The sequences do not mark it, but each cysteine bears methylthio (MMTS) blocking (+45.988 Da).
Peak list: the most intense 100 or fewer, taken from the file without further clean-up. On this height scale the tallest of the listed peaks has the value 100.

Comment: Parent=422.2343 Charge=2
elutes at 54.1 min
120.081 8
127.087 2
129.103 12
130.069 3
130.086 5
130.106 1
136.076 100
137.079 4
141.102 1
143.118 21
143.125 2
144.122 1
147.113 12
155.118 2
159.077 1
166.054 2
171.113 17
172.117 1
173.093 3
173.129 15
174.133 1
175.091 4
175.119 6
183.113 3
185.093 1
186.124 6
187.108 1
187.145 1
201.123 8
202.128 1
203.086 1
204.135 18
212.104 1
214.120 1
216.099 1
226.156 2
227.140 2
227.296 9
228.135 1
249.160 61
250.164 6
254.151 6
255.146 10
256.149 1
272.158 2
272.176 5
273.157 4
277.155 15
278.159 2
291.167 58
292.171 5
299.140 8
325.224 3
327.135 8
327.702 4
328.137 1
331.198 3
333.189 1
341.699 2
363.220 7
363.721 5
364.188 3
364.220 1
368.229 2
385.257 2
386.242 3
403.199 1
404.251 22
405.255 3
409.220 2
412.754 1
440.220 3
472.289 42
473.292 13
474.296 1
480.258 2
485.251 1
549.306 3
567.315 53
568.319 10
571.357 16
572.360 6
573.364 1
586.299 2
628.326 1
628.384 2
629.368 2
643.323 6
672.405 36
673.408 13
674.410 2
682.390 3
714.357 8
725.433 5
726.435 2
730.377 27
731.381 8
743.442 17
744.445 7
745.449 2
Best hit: LYYLSGK
How sure: very high, 99%
Other contenders: -
Mods: none
Theoretical neutral mass: 842.4538 Da
Matched intensity: 59%
Cleavages seen: 6 of 6
Neutral mass: 842.454 Da
Peak annotations: 147.113 (y1), 204.135 (y2), 291.167 (y3), 404.251 (y4), 567.315 (y5), 730.377 (y6), 277.155 (b2), 440.220 (b3), 129.103 (y1-H2O), 130.086 (y1-NH3), 186.124 (y2-H2O), 187.108 (y2-NH3), 273.157 (y3-H2O), 386.242 (y4-H2O), 549.306 (y5-H2O), 249.160 (a2), 173.129 (internal LS-CO), 183.113 (internal LS-H2O), 201.123 (internal LS), 299.140 (internal YY-CO), 327.135 (internal YY), 364.188 (internal YLS), 136.076 (imm(Y)), 130.106 (y1-H2O+i), 137.079 (imm(Y)+i), 174.133 (internal LS-CO+i), 202.128 (internal LS+i), 250.164 (a2+i), 278.159 (b2+i), 292.171 (y3+i), 328.137 (internal YY+i), 405.255 (y4+i), 568.319 (y5+i), 731.381 (y6+i)

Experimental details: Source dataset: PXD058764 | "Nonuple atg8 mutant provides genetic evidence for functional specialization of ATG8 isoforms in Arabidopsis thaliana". organism=Arabidopsis thaliana. Sample details: strain: Col-0; material: seedlings, 7-day-old; extract: streptavidin pull-down of biotinylated proteins, on-bead trypsin digest. The proteins underwent trypsin digestion. Measured on Orbitrap Exploris 480 (HCD).